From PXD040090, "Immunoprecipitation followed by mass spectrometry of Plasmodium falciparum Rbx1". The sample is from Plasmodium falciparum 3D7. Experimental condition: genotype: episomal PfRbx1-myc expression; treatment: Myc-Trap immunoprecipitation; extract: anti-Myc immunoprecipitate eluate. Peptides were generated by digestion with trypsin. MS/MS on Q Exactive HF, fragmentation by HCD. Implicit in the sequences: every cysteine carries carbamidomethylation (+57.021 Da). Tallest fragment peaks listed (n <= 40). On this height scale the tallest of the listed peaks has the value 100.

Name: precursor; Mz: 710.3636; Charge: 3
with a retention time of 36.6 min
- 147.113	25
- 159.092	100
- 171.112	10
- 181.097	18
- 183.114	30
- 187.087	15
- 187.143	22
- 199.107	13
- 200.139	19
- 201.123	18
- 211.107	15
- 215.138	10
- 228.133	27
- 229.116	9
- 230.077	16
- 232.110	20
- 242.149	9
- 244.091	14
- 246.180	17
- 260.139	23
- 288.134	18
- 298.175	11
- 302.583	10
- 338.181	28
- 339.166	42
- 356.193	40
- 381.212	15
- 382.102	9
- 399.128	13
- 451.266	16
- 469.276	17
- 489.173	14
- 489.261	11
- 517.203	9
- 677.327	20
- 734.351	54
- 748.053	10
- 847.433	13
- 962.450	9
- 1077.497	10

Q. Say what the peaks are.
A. y1+ 147.113, y2+ 246.180, y4+ 489.261, y6+ 677.327, y6++ 339.166, y7+ 734.351, y8+ 847.433, y9+ 962.450, b2+ 228.133, b3+ 356.193, b4+ 469.276, b2-NH3+ 211.107, b3-H2O+ 338.181, b4-H2O+ 451.266, a2+ 200.139, int(IG) 171.112, int(PT-H2O) 181.097, int(TV-H2O) 183.114, int(PT) 199.107, int(TV) 201.123, int(DI) 229.116, int(ND) 230.077, int(QI) 242.149, int(NE) 244.091, int(TW-CO) 260.139, int(TW) 288.134, int(PTV) 298.175, int(TWND) 517.203, Imm-W 159.092

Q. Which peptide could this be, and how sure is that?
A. QVQIPTVTWNDIGGMNEVK (99%)

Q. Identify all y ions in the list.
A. y1, y2, y4, y6, y7, y8 and y9.

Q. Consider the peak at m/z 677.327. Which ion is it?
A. It is y6+ at m/z 677.327: the last 6 residues (GMNEVK), charge 1+.

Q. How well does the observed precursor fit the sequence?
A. That is an error of +3.1 ppm, since the calculated m/z is 710.3614.